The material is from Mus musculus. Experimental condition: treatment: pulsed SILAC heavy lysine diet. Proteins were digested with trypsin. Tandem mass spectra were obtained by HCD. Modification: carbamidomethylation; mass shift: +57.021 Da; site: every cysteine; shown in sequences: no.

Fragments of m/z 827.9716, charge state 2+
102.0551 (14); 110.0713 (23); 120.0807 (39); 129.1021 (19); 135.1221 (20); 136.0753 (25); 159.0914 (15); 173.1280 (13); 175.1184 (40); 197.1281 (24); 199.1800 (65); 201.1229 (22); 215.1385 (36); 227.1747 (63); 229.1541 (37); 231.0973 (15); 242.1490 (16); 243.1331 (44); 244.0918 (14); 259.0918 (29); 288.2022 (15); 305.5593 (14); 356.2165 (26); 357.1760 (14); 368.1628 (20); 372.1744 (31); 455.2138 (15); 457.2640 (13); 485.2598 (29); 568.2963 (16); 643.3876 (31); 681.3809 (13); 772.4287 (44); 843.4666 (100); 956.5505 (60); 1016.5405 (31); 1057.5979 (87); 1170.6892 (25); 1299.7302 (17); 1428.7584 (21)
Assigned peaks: imm(E) at 102.0551 | y1 at 175.1184 | int(LT-H2O) at 197.1281 | a2 at 199.1800 | int(LT) at 215.1385 | b2 at 227.1747 | int(EE-CO) at 231.0973 | int(QL) at 242.1490 | int(LE) at 243.1331 | int(EN) at 244.0918 | int(EE) at 259.0918 | y2 at 288.2022 | b3 at 356.2165 | int(LEE) at 372.1744 | a4 at 457.2640 | b4 at 485.2598 | y5 at 643.3876 | b6-H2O at 681.3809 | y6 at 772.4287 | y7 at 843.4666 | y8 at 956.5505 | y9 at 1057.5979 | y10 at 1170.6892 | y11 at 1299.7302 | y12 at 1428.7584
Peptide call: LLEELTLAENQLLR, probability 0.99
Modifications: none
Formula: C73H127N19O24
Precursor error: -0.9 ppm
Bonds covered: 10 of 13
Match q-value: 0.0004
Source protein: Mimecan (Ogn, Q62000)
Protein positions: 168-181
Measured neutral mass: 1653.929 Da
Termini: one end was not made by the enzyme
Order taken from the database: N10-L12